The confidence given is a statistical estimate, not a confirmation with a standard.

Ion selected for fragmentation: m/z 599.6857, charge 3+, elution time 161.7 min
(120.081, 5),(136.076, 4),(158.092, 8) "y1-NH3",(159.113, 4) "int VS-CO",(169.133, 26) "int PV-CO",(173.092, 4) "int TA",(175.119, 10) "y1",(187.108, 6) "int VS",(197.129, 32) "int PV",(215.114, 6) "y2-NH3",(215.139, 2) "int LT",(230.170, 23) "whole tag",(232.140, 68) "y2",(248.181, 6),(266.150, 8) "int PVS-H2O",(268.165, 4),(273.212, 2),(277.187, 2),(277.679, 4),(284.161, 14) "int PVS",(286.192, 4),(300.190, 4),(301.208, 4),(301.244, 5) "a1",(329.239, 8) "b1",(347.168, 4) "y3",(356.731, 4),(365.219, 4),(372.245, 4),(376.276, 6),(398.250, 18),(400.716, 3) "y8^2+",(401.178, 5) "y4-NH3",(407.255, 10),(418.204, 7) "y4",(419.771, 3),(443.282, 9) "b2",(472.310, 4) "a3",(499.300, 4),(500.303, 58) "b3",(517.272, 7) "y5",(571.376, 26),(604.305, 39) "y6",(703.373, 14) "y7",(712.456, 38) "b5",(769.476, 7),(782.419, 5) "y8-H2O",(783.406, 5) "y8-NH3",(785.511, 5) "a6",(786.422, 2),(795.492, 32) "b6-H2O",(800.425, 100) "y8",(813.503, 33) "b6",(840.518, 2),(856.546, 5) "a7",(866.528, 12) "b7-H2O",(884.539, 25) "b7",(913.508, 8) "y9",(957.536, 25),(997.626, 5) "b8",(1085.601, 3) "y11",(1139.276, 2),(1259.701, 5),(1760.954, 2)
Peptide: (tmt)-VNGVLTALPVSVADGR (almost certain)
Molecular formula: C76[13C]4H138N21[15N]O24
Calculated mass: 1796.0359 Da
Mass error: -0.3 ppm
Backbone bonds with an ion: 14 of 15
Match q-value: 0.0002
From protein: IgGFc-binding protein (FCGBP, Q9Y6R7)
Species: Homo sapiens
Measured neutral mass: 1796.035 Da

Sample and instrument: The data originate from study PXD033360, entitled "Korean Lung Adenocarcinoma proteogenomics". Organism of origin: Homo sapiens. The sample: material: lung tissue; clinical group: never-smoker lung adenocarcinoma without EGFR or ALK alteration; extract: tryptic peptides, high-pH reversed-phase fraction, global proteome; fraction: 16. Proteins were cut into peptides with trypsin. Instrument: Q Exactive, HCD.